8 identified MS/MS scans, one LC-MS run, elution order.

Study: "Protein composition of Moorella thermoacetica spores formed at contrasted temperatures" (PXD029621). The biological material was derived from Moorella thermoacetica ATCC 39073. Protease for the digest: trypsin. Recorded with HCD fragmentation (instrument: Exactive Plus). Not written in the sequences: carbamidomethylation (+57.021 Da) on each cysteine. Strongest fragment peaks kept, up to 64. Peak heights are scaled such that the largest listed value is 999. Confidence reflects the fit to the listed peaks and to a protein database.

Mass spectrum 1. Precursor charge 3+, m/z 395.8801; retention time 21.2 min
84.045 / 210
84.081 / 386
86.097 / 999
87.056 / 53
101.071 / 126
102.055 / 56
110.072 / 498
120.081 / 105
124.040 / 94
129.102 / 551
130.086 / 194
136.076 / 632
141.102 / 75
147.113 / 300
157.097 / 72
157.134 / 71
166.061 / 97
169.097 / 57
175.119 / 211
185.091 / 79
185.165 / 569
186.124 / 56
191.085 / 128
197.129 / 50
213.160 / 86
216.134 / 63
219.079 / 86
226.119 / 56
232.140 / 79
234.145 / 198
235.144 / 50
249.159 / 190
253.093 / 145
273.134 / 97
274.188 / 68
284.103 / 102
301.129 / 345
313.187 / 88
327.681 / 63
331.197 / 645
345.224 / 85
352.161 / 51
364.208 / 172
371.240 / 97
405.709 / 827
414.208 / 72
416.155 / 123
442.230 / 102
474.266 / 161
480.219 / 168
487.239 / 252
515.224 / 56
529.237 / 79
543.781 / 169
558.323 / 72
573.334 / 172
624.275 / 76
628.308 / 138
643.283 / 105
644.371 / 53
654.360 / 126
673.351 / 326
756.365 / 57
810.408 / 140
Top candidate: VLYHDVQPSK
Estimated probability: 0.99
Mass error: -0.4 ppm | Matched intensity: 76% | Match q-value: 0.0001 | Measured neutral mass: 1184.618 Da
Annotated peaks:
84.045 / 210 <imm(Q-NH3)>
84.081 / 386 <imm(K-NH3)>
86.097 / 999 <imm(L/I)>
87.056 / 53 <none>
101.071 / 126 <imm(Q)>
102.055 / 56 <none>
110.072 / 498 <imm(H)>
120.081 / 105 <none>
124.040 / 94 <none>
129.102 / 551 <y1-H2O>
130.086 / 194 <y1-NH3>
136.076 / 632 <imm(Y)>
141.102 / 75 <none>
147.113 / 300 <y1>
157.097 / 72 <y3-H2O(2+)>
157.134 / 71 <none>
166.061 / 97 <none>
169.097 / 57 <none>
175.119 / 211 <none>
185.091 / 79 <internal-PS>
185.165 / 569 <a2>
186.124 / 56 <none>
191.085 / 128 <none>
197.129 / 50 <none>
213.160 / 86 <b2>
216.134 / 63 <y2-H2O>
219.079 / 86 <none>
226.119 / 56 <internal-QP>
232.140 / 79 <none>
234.145 / 198 <y2>
235.144 / 50 <none>
249.159 / 190 <none>
253.093 / 145 <internal-HD>
273.134 / 97 <internal-YH-CO>
274.188 / 68 <none>
284.103 / 102 <none>
301.129 / 345 <internal-YH>
313.187 / 88 <y3-H2O>
327.681 / 63 <none>
331.197 / 645 <y3>
345.224 / 85 <none>
352.161 / 51 <internal-HDV>
364.208 / 172 <none>
371.240 / 97 <none>
405.709 / 827 <y7(2+)>
414.208 / 72 <none>
416.155 / 123 <internal-YHD>
442.230 / 102 <y4-NH3>
474.266 / 161 <none>
480.219 / 168 <internal-HDVQ>
487.239 / 252 <y8(2+)>
515.224 / 56 <internal-YHDV>
529.237 / 79 <internal-LYHD>
543.781 / 169 <y9(2+)>
558.323 / 72 <y5>
573.334 / 172 <none>
624.275 / 76 <none>
628.308 / 138 <b5>
643.283 / 105 <none>
644.371 / 53 <none>
654.360 / 126 <none>
673.351 / 326 <y6>
756.365 / 57 <none>
810.408 / 140 <y7>

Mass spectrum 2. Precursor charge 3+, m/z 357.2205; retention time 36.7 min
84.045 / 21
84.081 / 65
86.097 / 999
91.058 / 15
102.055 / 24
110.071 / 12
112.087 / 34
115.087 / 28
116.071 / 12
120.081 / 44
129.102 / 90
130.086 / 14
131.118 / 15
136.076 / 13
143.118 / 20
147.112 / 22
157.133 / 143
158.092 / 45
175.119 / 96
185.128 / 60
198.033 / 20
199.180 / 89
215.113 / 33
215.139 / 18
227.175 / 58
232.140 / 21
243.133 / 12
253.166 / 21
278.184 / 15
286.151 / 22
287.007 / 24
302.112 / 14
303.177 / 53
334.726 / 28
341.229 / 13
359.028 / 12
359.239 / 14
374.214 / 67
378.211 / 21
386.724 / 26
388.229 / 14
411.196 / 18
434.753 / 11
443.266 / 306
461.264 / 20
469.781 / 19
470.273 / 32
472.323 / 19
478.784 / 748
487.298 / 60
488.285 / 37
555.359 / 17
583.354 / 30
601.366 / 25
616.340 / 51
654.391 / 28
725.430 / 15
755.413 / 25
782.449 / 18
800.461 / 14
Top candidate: IALRELAAGR
Estimated probability: 0.99
Mass error: -0.7 ppm | Matched intensity: 78% | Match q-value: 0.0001 | Measured neutral mass: 1068.640 Da
Annotated peaks:
84.045 / 21 <imm(E-H2O)>
84.081 / 65 <none>
86.097 / 999 <imm(L/I)>
91.058 / 15 <none>
102.055 / 24 <imm(E)>
110.071 / 12 <none>
112.087 / 34 <imm(R-NH3)>
115.087 / 28 <none>
116.071 / 12 <none>
120.081 / 44 <none>
129.102 / 90 <none>
130.086 / 14 <none>
131.118 / 15 <none>
136.076 / 13 <none>
143.118 / 20 <none>
147.112 / 22 <none>
157.133 / 143 <a2>
158.092 / 45 <y1-NH3>
175.119 / 96 <y1>
185.128 / 60 <b2>
198.033 / 20 <none>
199.180 / 89 <none>
215.113 / 33 <y2-NH3>
215.139 / 18 <internal-EL-CO>
227.175 / 58 <none>
232.140 / 21 <y2>
243.133 / 12 <internal-EL>
253.166 / 21 <none>
278.184 / 15 <none>
286.151 / 22 <y3-NH3>
287.007 / 24 <none>
302.112 / 14 <none>
303.177 / 53 <y3>
334.726 / 28 <none>
341.229 / 13 <internal-ALR>
359.028 / 12 <none>
359.239 / 14 <none>
374.214 / 67 <y4>
378.211 / 21 <y7-NH3(2+)>
386.724 / 26 <y7(2+)>
388.229 / 14 <none>
411.196 / 18 <none>
434.753 / 11 <y8-NH3(2+)>
443.266 / 306 <y8(2+)>
461.264 / 20 <none>
469.781 / 19 <y9-H2O(2+)>
470.273 / 32 <y5-NH3>
472.323 / 19 <none>
478.784 / 748 <y9(2+)>
487.298 / 60 <y5>
488.285 / 37 <none>
555.359 / 17 <a5>
583.354 / 30 <b5>
601.366 / 25 <none>
616.340 / 51 <y6>
654.391 / 28 <none>
725.430 / 15 <none>
755.413 / 25 <y7-NH3>
782.449 / 18 <none>
800.461 / 14 <none>

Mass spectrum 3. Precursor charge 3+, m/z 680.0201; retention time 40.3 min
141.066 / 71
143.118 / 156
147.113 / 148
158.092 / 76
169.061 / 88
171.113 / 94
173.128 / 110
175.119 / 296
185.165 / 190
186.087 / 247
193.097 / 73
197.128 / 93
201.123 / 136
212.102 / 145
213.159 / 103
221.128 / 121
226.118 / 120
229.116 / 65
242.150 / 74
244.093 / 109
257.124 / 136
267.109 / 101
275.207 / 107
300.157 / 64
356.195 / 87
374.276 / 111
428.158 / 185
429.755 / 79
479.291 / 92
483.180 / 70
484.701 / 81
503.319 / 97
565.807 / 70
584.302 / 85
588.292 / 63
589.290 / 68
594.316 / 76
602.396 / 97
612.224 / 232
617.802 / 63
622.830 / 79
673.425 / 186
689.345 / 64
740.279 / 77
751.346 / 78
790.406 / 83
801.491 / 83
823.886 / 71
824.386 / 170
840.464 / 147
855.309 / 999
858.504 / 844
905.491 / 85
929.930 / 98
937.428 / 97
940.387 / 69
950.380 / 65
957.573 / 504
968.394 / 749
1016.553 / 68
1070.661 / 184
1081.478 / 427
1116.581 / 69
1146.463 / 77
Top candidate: HEDTEQDLLVGQAVEVKK
Estimated probability: 0.99
Mass error: +0.3 ppm | Matched intensity: 72% | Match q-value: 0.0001 | Measured neutral mass: 2037.038 Da
Annotated peaks:
141.066 / 71 <none>
143.118 / 156 <internal-AV-CO>
147.113 / 148 <y1>
158.092 / 76 <internal-GQ-CO>
169.061 / 88 <none>
171.113 / 94 <internal-AV>
173.128 / 110 <none>
175.119 / 296 <none>
185.165 / 190 <internal-LV-CO>
186.087 / 247 <internal-GQ>
193.097 / 73 <none>
197.128 / 93 <none>
201.123 / 136 <internal-DL-CO>
212.102 / 145 <none>
213.159 / 103 <internal-LV>
221.128 / 121 <none>
226.118 / 120 <none>
229.116 / 65 <internal-DL>
242.150 / 74 <none>
244.093 / 109 <internal-QD>
257.124 / 136 <internal-GQA>
267.109 / 101 <b2>
275.207 / 107 <y2>
300.157 / 64 <internal-AVE>
356.195 / 87 <internal-VGQA>
374.276 / 111 <y3>
428.158 / 185 <b7(2+)>
429.755 / 79 <y8(2+)>
479.291 / 92 <y9(2+)>
483.180 / 70 <b4>
484.701 / 81 <b8(2+)>
503.319 / 97 <y4>
565.807 / 70 <none>
584.302 / 85 <none>
588.292 / 63 <none>
589.290 / 68 <none>
594.316 / 76 <none>
602.396 / 97 <none>
612.224 / 232 <b5>
617.802 / 63 <none>
622.830 / 79 <none>
673.425 / 186 <y6>
689.345 / 64 <none>
740.279 / 77 <b6>
751.346 / 78 <none>
790.406 / 83 <none>
801.491 / 83 <y7>
823.886 / 71 <b15-H2O(2+)>
824.386 / 170 <b15-NH3(2+)>
840.464 / 147 <none>
855.309 / 999 <b7>
858.504 / 844 <y8>
905.491 / 85 <none>
929.930 / 98 <none>
937.428 / 97 <none>
940.387 / 69 <none>
950.380 / 65 <b8-H2O>
957.573 / 504 <y9>
968.394 / 749 <b8>
1016.553 / 68 <none>
1070.661 / 184 <y10>
1081.478 / 427 <b9>
1116.581 / 69 <none>
1146.463 / 77 <none>

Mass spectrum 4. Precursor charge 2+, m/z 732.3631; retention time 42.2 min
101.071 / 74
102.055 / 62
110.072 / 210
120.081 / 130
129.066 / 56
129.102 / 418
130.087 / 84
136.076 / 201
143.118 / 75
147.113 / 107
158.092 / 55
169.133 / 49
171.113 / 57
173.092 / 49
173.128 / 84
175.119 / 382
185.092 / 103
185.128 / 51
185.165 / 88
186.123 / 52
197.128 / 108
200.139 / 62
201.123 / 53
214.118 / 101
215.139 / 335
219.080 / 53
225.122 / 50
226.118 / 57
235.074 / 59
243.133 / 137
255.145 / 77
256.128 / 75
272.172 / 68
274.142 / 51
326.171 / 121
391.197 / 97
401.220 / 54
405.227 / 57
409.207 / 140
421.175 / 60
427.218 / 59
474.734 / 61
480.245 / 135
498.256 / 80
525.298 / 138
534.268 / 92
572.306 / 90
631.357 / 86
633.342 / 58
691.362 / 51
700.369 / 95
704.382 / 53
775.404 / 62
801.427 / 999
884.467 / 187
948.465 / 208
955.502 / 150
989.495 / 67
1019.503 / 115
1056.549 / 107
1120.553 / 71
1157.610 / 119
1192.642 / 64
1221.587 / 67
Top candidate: EITTAM(ox)PAVEMVR
Estimated probability: 0.99
Mass error: -3.0 ppm | Matched intensity: 55% | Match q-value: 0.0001 | Measured neutral mass: 1462.712 Da
Annotated peaks:
101.071 / 74 <none>
102.055 / 62 <a1>
110.072 / 210 <none>
120.081 / 130 <none>
129.066 / 56 <none>
129.102 / 418 <none>
130.087 / 84 <none>
136.076 / 201 <none>
143.118 / 75 <internal-AV-CO>
147.113 / 107 <none>
158.092 / 55 <y1-NH3>
169.133 / 49 <none>
171.113 / 57 <internal-AV>
173.092 / 49 <internal-TA>
173.128 / 84 <none>
175.119 / 382 <y1>
185.092 / 103 <none>
185.128 / 51 <none>
185.165 / 88 <none>
186.123 / 52 <none>
197.128 / 108 <none>
200.139 / 62 <none>
201.123 / 53 <none>
214.118 / 101 <none>
215.139 / 335 <a2>
219.080 / 53 <internal-AM(ox)>
225.122 / 50 <b2-H2O>
226.118 / 57 <none>
235.074 / 59 <none>
243.133 / 137 <b2>
255.145 / 77 <none>
256.128 / 75 <internal-TTA-H2O>
272.172 / 68 <none>
274.142 / 51 <internal-TTA>
326.171 / 121 <b3-H2O>
391.197 / 97 <none>
401.220 / 54 <y7(2+)>
405.227 / 57 <y3>
409.207 / 140 <none>
421.175 / 60 <internal-TTAM(ox)>
427.218 / 59 <b4-H2O>
474.734 / 61 <y8(2+)>
480.245 / 135 <none>
498.256 / 80 <b5-H2O>
525.298 / 138 <none>
534.268 / 92 <y4>
572.306 / 90 <none>
631.357 / 86 <none>
633.342 / 58 <y5>
691.362 / 51 <none>
700.369 / 95 <parent-CH4SO(2+)>
704.382 / 53 <y6>
775.404 / 62 <none>
801.427 / 999 <y7>
884.467 / 187 <y8-CH4SO>
948.465 / 208 <y8>
955.502 / 150 <y9-CH4SO>
989.495 / 67 <none>
1019.503 / 115 <y9>
1056.549 / 107 <y10-CH4SO>
1120.553 / 71 <y10>
1157.610 / 119 <none>
1192.642 / 64 <none>
1221.587 / 67 <y11>

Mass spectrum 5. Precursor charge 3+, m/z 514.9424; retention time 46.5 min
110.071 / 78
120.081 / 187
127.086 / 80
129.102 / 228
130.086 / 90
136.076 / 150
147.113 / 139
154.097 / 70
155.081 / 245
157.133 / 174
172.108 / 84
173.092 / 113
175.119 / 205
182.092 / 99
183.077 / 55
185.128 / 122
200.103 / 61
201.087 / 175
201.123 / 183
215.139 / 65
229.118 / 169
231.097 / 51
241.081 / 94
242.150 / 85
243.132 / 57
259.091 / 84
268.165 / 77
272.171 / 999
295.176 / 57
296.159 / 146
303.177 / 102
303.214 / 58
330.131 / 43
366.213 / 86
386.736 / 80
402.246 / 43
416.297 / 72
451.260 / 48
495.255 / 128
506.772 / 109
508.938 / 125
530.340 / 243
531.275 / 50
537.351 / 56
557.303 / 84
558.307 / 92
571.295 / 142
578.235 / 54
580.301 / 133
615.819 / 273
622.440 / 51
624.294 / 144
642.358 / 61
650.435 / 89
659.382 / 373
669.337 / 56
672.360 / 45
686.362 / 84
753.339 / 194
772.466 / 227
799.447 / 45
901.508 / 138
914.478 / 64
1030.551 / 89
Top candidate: QALAEEELENLRK
Estimated probability: 0.99
Mass error: +0.3 ppm | Matched intensity: 58% | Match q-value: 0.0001 | Measured neutral mass: 1541.805 Da
Annotated peaks:
110.071 / 78 <none>
120.081 / 187 <none>
127.086 / 80 <none>
129.102 / 228 <y1-H2O>
130.086 / 90 <y1-NH3>
136.076 / 150 <none>
147.113 / 139 <y1>
154.097 / 70 <none>
155.081 / 245 <none>
157.133 / 174 <internal-AL-CO>
172.108 / 84 <a2>
173.092 / 113 <internal-AE-CO>
175.119 / 205 <none>
182.092 / 99 <b2-H2O>
183.077 / 55 <b2-NH3>
185.128 / 122 <internal-AL>
200.103 / 61 <b2>
201.087 / 175 <internal-AE>
201.123 / 183 <none>
215.139 / 65 <internal-EL-CO>
229.118 / 169 <none>
231.097 / 51 <internal-EE-CO>
241.081 / 94 <internal-EE-H2O>
242.150 / 85 <none>
243.132 / 57 <internal-EL>
259.091 / 84 <internal-EE>
268.165 / 77 <none>
272.171 / 999 <none>
295.176 / 57 <b3-H2O>
296.159 / 146 <b3-NH3>
303.177 / 102 <none>
303.214 / 58 <y2>
330.131 / 43 <internal-AEE>
366.213 / 86 <b4-H2O>
386.736 / 80 <y6(2+)>
402.246 / 43 <none>
416.297 / 72 <y3>
451.260 / 48 <y7(2+)>
495.255 / 128 <b5-H2O>
506.772 / 109 <y8-H2O(2+)>
508.938 / 125 <parent-H2O(3+)>
530.340 / 243 <y4>
531.275 / 50 <none>
537.351 / 56 <none>
557.303 / 84 <none>
558.307 / 92 <none>
571.295 / 142 <y9-H2O(2+)>
578.235 / 54 <none>
580.301 / 133 <y9(2+)>
615.819 / 273 <y10(2+)>
622.440 / 51 <none>
624.294 / 144 <b6-H2O>
642.358 / 61 <y5-NH3>
650.435 / 89 <none>
659.382 / 373 <y5>
669.337 / 56 <none>
672.360 / 45 <y11(2+)>
686.362 / 84 <none>
753.339 / 194 <b7-H2O>
772.466 / 227 <y6>
799.447 / 45 <none>
901.508 / 138 <y7>
914.478 / 64 <none>
1030.551 / 89 <y8>

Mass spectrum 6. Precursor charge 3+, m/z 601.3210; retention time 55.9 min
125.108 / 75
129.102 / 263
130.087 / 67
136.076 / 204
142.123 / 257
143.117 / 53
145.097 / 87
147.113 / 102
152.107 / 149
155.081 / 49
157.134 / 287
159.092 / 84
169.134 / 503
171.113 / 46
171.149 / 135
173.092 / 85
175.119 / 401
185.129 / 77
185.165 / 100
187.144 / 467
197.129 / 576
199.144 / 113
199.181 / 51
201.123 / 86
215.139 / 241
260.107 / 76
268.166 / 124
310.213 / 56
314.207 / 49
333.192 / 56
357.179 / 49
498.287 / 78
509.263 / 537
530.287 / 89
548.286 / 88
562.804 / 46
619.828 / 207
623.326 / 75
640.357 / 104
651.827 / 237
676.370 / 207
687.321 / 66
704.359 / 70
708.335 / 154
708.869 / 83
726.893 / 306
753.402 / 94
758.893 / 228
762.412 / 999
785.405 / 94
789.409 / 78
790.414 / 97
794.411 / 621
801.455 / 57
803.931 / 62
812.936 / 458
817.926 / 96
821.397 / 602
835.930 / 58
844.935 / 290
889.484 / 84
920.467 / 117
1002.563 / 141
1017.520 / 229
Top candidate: LTATLNELLEPM(ox)RER
Estimated probability: 0.99
Mass error: +0.4 ppm | Matched intensity: 49% | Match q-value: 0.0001 | Taxon: Moorella thermoacetica | Measured neutral mass: 1800.941 Da
Annotated peaks:
125.108 / 75 <none>
129.102 / 263 <none>
130.087 / 67 <none>
136.076 / 204 <none>
142.123 / 257 <none>
143.117 / 53 <none>
145.097 / 87 <none>
147.113 / 102 <none>
152.107 / 149 <none>
155.081 / 49 <none>
157.134 / 287 <none>
159.092 / 84 <none>
169.134 / 503 <none>
171.113 / 46 <none>
171.149 / 135 <none>
173.092 / 85 <none>
175.119 / 401 <y1>
185.129 / 77 <none>
185.165 / 100 <none>
187.144 / 467 <a2>
197.129 / 576 <b2-H2O>
199.144 / 113 <none>
199.181 / 51 <none>
201.123 / 86 <none>
215.139 / 241 <b2>
260.107 / 76 <none>
268.166 / 124 <b3-H2O>
310.213 / 56 <none>
314.207 / 49 <none>
333.192 / 56 <none>
357.179 / 49 <internal-LNE>
498.287 / 78 <y8-CH4SO(2+)>
509.263 / 537 <none>
530.287 / 89 <y8(2+)>
548.286 / 88 <none>
562.804 / 46 <none>
619.828 / 207 <y10-CH4SO(2+)>
623.326 / 75 <none>
640.357 / 104 <y5-CH4SO>
651.827 / 237 <y10(2+)>
676.370 / 207 <none>
687.321 / 66 <y5-NH3>
704.359 / 70 <none>
708.335 / 154 <none>
708.869 / 83 <none>
726.893 / 306 <y12-CH4SO(2+)>
753.402 / 94 <none>
758.893 / 228 <y12(2+)>
762.412 / 999 <y13-CH4SO(2+)>
785.405 / 94 <y13-H2O(2+)>
789.409 / 78 <none>
790.414 / 97 <none>
794.411 / 621 <y13(2+)>
801.455 / 57 <none>
803.931 / 62 <none>
812.936 / 458 <y14-CH4SO(2+)>
817.926 / 96 <none>
821.397 / 602 <none>
835.930 / 58 <y14-H2O(2+)>
844.935 / 290 <y14(2+)>
889.484 / 84 <none>
920.467 / 117 <none>
1002.563 / 141 <none>
1017.520 / 229 <none>
Likely interfering peptide: AIPVLCGSAWK/2 at m/z 601.32, with y1 147.113, b2 185.129, y2 333.192, y5 548.286, y7 821.397, y8 920.467, y9 1017.520

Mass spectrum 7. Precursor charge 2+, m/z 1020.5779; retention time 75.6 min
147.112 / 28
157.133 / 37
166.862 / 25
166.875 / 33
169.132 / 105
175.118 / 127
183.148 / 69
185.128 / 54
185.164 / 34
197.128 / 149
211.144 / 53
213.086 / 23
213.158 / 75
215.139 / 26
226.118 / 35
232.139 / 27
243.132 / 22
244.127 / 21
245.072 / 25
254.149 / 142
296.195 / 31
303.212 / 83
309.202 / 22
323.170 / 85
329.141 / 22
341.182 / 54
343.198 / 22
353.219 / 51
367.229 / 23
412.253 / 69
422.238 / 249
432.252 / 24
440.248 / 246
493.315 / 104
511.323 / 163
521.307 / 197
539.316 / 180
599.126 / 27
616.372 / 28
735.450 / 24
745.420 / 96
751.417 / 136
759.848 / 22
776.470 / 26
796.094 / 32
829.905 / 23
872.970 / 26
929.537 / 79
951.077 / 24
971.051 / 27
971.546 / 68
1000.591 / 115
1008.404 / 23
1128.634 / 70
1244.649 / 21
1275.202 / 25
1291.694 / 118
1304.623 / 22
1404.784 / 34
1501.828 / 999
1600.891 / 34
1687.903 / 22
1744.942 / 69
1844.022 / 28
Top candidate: VPVGSVPIYQAAIEAIEKR
Estimated probability: 0.99
Mass error: -0.1 ppm | Matched intensity: 80% | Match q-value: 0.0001 | Measured neutral mass: 2039.141 Da
Annotated peaks:
147.112 / 28 <none>
157.133 / 37 <internal-AI-CO>
166.862 / 25 <none>
166.875 / 33 <none>
169.132 / 105 <a2>
175.118 / 127 <y1>
183.148 / 69 <internal-PI-CO>
185.128 / 54 <internal-AI>
185.164 / 34 <none>
197.128 / 149 <b2>
211.144 / 53 <internal-PI>
213.086 / 23 <none>
213.158 / 75 <none>
215.139 / 26 <internal-IE-CO>
226.118 / 35 <internal-VGS-H2O>
232.139 / 27 <none>
243.132 / 22 <internal-IE>
244.127 / 21 <internal-VGS>
245.072 / 25 <none>
254.149 / 142 <internal-PVG>
296.195 / 31 <b3>
303.212 / 83 <y2>
309.202 / 22 <none>
323.170 / 85 <none>
329.141 / 22 <none>
341.182 / 54 <internal-PVGS>
343.198 / 22 <internal-VGSV>
353.219 / 51 <b4>
367.229 / 23 <none>
412.253 / 69 <a5>
422.238 / 249 <b5-H2O>
432.252 / 24 <y3>
440.248 / 246 <b5>
493.315 / 104 <none>
511.323 / 163 <a6>
521.307 / 197 <b6-H2O>
539.316 / 180 <b6>
599.126 / 27 <none>
616.372 / 28 <y5>
735.450 / 24 <none>
745.420 / 96 <y6>
751.417 / 136 <y13(2+)>
759.848 / 22 <none>
776.470 / 26 <none>
796.094 / 32 <none>
829.905 / 23 <none>
872.970 / 26 <y16(2+)>
929.537 / 79 <y8>
951.077 / 24 <none>
971.051 / 27 <y18(2+)>
971.546 / 68 <none>
1000.591 / 115 <none>
1008.404 / 23 <none>
1128.634 / 70 <y10>
1244.649 / 21 <none>
1275.202 / 25 <none>
1291.694 / 118 <y11>
1304.623 / 22 <none>
1404.784 / 34 <y12>
1501.828 / 999 <y13>
1600.891 / 34 <y14>
1687.903 / 22 <none>
1744.942 / 69 <y16>
1844.022 / 28 <y17>

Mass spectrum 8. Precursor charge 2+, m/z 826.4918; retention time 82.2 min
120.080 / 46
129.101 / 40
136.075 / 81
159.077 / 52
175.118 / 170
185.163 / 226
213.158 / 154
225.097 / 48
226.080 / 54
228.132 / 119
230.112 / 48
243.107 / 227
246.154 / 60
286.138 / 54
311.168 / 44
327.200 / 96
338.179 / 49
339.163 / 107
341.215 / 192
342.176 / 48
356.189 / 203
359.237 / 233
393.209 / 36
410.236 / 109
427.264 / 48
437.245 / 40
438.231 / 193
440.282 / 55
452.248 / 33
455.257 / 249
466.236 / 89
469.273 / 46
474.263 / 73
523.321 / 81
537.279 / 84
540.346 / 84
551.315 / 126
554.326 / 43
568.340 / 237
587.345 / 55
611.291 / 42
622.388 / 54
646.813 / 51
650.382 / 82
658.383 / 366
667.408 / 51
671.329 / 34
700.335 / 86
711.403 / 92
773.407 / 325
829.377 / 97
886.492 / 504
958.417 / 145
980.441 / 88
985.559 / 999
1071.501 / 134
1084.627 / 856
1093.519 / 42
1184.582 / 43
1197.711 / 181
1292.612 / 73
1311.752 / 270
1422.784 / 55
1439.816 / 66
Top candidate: LVQNLVVLDALDLAR
Estimated probability: 0.99
Mass error: +1.3 ppm | Matched intensity: 76% | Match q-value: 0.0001 | Measured neutral mass: 1650.969 Da
Annotated peaks:
120.080 / 46 <none>
129.101 / 40 <none>
136.075 / 81 <none>
159.077 / 52 <none>
175.118 / 170 <y1>
185.163 / 226 <a2>
213.158 / 154 <b2>
225.097 / 48 <none>
226.080 / 54 <none>
228.132 / 119 <internal-VQ>
230.112 / 48 <none>
243.107 / 227 <internal-QN>
246.154 / 60 <y2>
286.138 / 54 <none>
311.168 / 44 <none>
327.200 / 96 <internal-NLV>
338.179 / 49 <none>
339.163 / 107 <none>
341.215 / 192 <b3>
342.176 / 48 <internal-VQN>
356.189 / 203 <internal-QNL>
359.237 / 233 <y3>
393.209 / 36 <none>
410.236 / 109 <none>
427.264 / 48 <a4>
437.245 / 40 <b4-H2O>
438.231 / 193 <b4-NH3>
440.282 / 55 <none>
452.248 / 33 <none>
455.257 / 249 <b4>
466.236 / 89 <none>
469.273 / 46 <none>
474.263 / 73 <y4>
523.321 / 81 <none>
537.279 / 84 <none>
540.346 / 84 <a5>
551.315 / 126 <b5-NH3>
554.326 / 43 <none>
568.340 / 237 <b5>
587.345 / 55 <y5>
611.291 / 42 <none>
622.388 / 54 <none>
646.813 / 51 <none>
650.382 / 82 <b6-NH3>
658.383 / 366 <y6>
667.408 / 51 <b6>
671.329 / 34 <none>
700.335 / 86 <none>
711.403 / 92 <y13-H2O(2+)>
773.407 / 325 <y7>
829.377 / 97 <none>
886.492 / 504 <y8>
958.417 / 145 <none>
980.441 / 88 <none>
985.559 / 999 <y9>
1071.501 / 134 <none>
1084.627 / 856 <y10>
1093.519 / 42 <none>
1184.582 / 43 <none>
1197.711 / 181 <y11>
1292.612 / 73 <none>
1311.752 / 270 <y12>
1422.784 / 55 <y13-NH3>
1439.816 / 66 <y13>
Likely interfering peptide: IYDRPGYDLQAILEEYAGYAR/3 at m/z 826.08, with y4 466.236, y6 700.335, y7 829.377, y8 958.417, b8 980.441, y9 1071.501, b9 1093.519, y10 1184.582, b11 1292.612